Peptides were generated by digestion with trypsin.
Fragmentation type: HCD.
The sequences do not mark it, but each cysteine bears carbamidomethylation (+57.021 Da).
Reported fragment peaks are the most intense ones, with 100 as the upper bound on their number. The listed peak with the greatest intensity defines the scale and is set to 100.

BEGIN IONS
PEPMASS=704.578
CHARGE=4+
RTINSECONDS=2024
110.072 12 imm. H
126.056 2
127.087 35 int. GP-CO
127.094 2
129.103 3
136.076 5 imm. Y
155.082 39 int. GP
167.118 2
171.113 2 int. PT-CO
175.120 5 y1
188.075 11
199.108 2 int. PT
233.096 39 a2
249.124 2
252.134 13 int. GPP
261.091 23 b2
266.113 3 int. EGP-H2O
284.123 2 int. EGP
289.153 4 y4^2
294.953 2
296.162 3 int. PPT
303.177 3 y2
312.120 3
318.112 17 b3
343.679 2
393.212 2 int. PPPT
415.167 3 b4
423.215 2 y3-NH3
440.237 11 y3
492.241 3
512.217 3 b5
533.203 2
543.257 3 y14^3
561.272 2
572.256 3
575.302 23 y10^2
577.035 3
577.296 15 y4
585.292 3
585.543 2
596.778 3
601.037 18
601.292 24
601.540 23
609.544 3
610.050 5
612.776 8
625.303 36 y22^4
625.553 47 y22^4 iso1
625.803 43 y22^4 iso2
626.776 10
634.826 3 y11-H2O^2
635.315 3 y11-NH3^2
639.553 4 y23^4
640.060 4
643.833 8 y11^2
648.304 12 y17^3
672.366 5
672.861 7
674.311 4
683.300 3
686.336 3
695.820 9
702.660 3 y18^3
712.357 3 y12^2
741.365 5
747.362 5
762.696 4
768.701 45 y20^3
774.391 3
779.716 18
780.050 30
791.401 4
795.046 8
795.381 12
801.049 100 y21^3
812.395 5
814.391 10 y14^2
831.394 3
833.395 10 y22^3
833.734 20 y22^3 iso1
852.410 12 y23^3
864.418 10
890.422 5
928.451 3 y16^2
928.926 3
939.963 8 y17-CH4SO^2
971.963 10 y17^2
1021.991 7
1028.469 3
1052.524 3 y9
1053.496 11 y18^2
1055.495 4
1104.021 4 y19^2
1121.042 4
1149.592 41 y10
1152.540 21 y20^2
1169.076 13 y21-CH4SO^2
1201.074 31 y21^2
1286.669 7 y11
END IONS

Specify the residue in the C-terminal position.
Arginine (R)

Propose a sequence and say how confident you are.
MEGPPPTYSEVM[Oxidation]GHHPGASFLHHQR
Confidence in the match: 99%